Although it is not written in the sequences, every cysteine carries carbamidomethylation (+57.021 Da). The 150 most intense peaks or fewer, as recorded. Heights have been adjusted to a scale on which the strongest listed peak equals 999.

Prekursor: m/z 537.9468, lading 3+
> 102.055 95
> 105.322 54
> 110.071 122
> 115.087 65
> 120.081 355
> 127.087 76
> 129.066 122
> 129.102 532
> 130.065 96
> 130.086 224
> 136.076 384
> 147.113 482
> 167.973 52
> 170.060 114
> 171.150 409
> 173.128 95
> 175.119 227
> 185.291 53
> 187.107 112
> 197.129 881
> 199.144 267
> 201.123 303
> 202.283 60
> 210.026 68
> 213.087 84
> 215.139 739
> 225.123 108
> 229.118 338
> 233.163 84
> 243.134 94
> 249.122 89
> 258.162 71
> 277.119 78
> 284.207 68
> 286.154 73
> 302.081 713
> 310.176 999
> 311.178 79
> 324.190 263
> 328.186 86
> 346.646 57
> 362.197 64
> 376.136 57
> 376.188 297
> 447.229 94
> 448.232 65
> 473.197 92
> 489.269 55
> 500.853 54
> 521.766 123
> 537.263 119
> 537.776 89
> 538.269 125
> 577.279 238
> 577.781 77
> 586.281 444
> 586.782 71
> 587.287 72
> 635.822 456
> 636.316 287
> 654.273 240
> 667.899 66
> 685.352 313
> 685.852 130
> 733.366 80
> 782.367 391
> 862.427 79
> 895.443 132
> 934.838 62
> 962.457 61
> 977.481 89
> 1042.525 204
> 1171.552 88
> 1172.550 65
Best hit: EIVVEFIKNDDYK
P(correct): 99%
PTMs: none | Molecular formula: C74H114N16O24 | Precursor error: -0.4 ppm | Matched intensity: 67% | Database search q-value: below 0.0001 | Measured neutral mass: 1610.819 Da | Order taken from the database: E1-I2, N9-D11
Fragment ions: 102.055 a1, 120.081 imm F, 129.102 y1-H2O, 130.086 y1-NH3, 136.076 imm Y, 147.113 y1, 171.150 int VV-CO, 199.144 int VV, 201.123 int VE-CO, 215.139 a2, 225.123 b2-H2O, 229.118 int VE, 243.134 b2, 249.122 int EF-CO, 277.119 int EF, 310.176 y2, 311.178 y2 isotope, 324.190 b3-H2O, 328.186 int VVE, 376.188 int VEF, 473.197 int KNDD, 489.269 int VEFI, 521.766 y8++, 577.279 y9-H2O++, 577.781 y9-H2O++ isotope, 586.281 y9++, 586.782 y9++ isotope, 587.287 y9++ 2nd isotope, 635.822 y10++, 654.273 y5, 685.352 y11++, 685.852 y11++ isotope, 733.366 b12++, 782.367 y6, 895.443 y7, 1042.525 y8, 1171.552 y9, 1172.550 y9 isotope

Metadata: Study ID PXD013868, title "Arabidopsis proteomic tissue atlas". The biological source of the sample is Arabidopsis thaliana. Sample details: strain: Columbia-0; genotype: wild type. Enzyme used for proteolysis: trypsin. Recorded with HCD fragmentation (instrument: Q Exactive HF).